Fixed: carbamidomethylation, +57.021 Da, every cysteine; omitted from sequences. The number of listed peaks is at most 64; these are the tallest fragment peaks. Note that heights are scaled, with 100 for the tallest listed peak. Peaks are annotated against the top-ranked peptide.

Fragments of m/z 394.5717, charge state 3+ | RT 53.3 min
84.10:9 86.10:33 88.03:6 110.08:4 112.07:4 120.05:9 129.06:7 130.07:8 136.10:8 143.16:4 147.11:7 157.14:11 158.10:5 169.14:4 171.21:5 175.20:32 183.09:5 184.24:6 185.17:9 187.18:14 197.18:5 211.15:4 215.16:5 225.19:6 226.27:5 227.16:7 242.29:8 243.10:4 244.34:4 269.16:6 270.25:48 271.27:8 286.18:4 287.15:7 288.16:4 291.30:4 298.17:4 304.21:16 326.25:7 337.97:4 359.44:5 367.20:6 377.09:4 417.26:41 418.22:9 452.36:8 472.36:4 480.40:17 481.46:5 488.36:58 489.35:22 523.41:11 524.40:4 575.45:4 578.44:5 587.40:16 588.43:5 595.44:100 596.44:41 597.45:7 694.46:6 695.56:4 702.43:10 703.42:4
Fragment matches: immonium L/I at 86.10; y1-H2O at 157.14; y1 at 175.20; a2 at 242.29; b2 at 270.25; y2-H2O at 286.18; y2-NH3 at 287.15; y2 at 304.21; b3 at 367.20; y3 at 417.26; y3 M+1 at 418.22; a4 at 452.36; b4 at 480.40; b4 M+1 at 481.46; y4 at 488.36; y4 M+1 at 489.35; y5 at 587.40; y5 M+1 at 588.43; b5 at 595.44; b5 M+1 at 596.44; b6 at 694.46; y6 at 702.43; y6 M+1 at 703.42
ID: RLPLDVALER, very strong, 99%
Modifications: none | Elemental formula: C52H92N16O15 | Calculated monoisotopic mass: 1180.6928 Da | Intensity explained: 68% | Bond coverage: 8 of 9 | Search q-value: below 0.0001 | Protein's organism: Toxoplasma gondii | Observed mass: 1180.693 Da | Residues the ladder does not order: R1-L2

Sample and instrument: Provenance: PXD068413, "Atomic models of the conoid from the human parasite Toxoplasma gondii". This one is from Toxoplasma gondii. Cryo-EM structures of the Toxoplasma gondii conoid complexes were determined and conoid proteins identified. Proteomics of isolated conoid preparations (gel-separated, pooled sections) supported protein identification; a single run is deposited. Digest: trypsin. Source instrument: Orbitrap Eclipse. The fragment scans are low resolution (about ±0.5 m/z).